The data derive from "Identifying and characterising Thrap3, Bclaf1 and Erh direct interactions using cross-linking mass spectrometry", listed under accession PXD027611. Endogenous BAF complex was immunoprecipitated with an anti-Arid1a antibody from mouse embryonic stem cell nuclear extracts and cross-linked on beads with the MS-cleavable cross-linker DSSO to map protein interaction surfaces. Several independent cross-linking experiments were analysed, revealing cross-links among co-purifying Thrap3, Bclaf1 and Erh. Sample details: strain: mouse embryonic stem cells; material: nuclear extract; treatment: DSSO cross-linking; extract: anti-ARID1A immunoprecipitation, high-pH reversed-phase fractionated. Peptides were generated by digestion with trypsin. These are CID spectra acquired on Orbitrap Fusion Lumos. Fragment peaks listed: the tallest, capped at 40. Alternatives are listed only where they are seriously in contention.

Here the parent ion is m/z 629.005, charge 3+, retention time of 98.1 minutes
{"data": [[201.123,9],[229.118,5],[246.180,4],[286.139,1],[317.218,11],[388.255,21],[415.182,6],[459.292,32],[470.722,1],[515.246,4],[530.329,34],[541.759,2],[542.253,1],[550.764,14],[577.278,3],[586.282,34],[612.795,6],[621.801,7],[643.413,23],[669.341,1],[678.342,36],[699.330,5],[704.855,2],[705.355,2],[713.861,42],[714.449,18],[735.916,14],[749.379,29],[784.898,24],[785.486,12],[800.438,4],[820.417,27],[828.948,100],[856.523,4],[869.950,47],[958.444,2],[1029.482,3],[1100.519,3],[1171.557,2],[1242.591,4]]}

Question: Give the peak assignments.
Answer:
a2	201.123
b2	229.118
y2	246.180
b3	286.139
y3	317.218
y4	388.255
b4	415.182
y5	459.292
y6	530.329
y7	643.413
b7	699.330
y8	714.449
y17 2+	735.916
y9	785.486
y18 2+	800.438
y19 2+	828.948
y10	856.523
b10	958.444
b11	1029.482
b12	1100.519
b13	1171.557
b14	1242.591

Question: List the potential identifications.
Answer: DIGEGNLSTAAAAALAAAAVK
Posterior probability: 0.99

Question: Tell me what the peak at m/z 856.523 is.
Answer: Peak m/z 856.523 -> y10: the last 10 residues (AAALAAAAVK), charge 1+.

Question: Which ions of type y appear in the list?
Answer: y2, y3, y4, y5, y6, y7, y8, y9, y10, y17, y18 and y19.

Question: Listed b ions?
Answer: b2, b3, b4, b7, b10, b11, b12, b13 and b14.